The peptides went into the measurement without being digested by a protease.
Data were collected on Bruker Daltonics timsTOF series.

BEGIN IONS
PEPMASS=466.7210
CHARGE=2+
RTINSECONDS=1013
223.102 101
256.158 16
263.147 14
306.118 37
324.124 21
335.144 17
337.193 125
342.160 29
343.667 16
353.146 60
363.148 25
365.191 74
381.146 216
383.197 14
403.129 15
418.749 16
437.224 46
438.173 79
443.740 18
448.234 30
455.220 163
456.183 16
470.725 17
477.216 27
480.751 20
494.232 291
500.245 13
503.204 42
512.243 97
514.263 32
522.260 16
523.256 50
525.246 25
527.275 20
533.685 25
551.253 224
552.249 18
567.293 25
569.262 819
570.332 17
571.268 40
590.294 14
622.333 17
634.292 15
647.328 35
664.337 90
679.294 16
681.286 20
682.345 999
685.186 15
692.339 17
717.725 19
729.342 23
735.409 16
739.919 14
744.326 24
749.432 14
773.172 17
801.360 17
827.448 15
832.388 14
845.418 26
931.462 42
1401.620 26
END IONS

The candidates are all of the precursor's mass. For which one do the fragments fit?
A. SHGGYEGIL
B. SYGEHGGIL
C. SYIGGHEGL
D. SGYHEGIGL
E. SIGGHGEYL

Best fit: C
Matched b and y ions per candidate: 2 for A, 3 for B, 7 for C, 4 for D and 2 for E.

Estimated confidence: 0.99
Matched peaks: a2 223.102, internal GHE-H2O 306.118, internal GHE 324.124, internal IGGH 365.191, internal GGHE 381.146, y4 455.220, y5-H2O 494.232, y5 512.243, y6-H2O 551.253, y6-H2O iso1 552.249, y6 569.262, y7-H2O 664.337, y7 682.345, b7 744.326, b8 801.360, y8 845.418